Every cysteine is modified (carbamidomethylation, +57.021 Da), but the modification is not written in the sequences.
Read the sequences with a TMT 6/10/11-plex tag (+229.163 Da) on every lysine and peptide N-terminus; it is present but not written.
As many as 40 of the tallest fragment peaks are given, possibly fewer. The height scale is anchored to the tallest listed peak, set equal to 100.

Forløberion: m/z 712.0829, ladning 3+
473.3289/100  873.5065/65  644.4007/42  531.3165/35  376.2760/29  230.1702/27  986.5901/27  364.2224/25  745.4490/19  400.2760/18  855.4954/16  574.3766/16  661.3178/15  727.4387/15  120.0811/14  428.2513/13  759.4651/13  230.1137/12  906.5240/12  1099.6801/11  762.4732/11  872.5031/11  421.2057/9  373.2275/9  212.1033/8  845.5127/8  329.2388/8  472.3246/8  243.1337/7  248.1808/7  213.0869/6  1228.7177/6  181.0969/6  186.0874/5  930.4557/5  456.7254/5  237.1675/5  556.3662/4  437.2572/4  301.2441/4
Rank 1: VAMLTQILEFGQTPK
ID confidence: almost certain
Mods: only the fixed ones | Theoretical neutral mass: 2133.2273 Da | Precursor mass error: -0.2 ppm | Share of listed intensity explained: 78% | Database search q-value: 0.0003 | Neutral mass: 2133.227 Da
Fragment assignments: 376.28 = y1 +K, 473.33 = y2 +P, 237.17 = y2++, 574.38 = y3 +T, 906.52 = y6 +FGQ, 329.24 = b1 +V, 400.28 = b2 +A, 531.32 = b3 +M, 644.40 = b4 +L, 745.45 = b5 +T, 873.51 = b6 +Q, 986.59 = b7 +I, 1099.68 = b8 +L, 1228.72 = b9 +E, 556.37 = y3-H2O, 727.44 = b5-H2O, 855.50 = b6-H2O, 301.24 = a1, 845.51 = a6, 186.09 = int. GQ, 212.10 = int. TQ-H2O, 230.11 = int. TQ, 243.13 = int. LE, 120.08 = imm(F), 230.17 = whole tag

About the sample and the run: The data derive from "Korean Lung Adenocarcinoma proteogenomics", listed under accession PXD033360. Material from Homo sapiens was analysed. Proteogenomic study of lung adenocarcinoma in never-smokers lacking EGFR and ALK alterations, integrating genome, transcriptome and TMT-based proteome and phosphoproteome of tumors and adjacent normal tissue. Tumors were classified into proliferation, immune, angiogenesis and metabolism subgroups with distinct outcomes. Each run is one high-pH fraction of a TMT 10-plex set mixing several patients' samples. Recorded for this sample: material: lung tissue; clinical group: never-smoker lung adenocarcinoma without EGFR or ALK alteration; extract: tryptic peptides, high-pH reversed-phase fraction, global proteome; fraction: 8. The protein sample was treated with trypsin for digestion. Spectra from Q Exactive, fragmentation method HCD.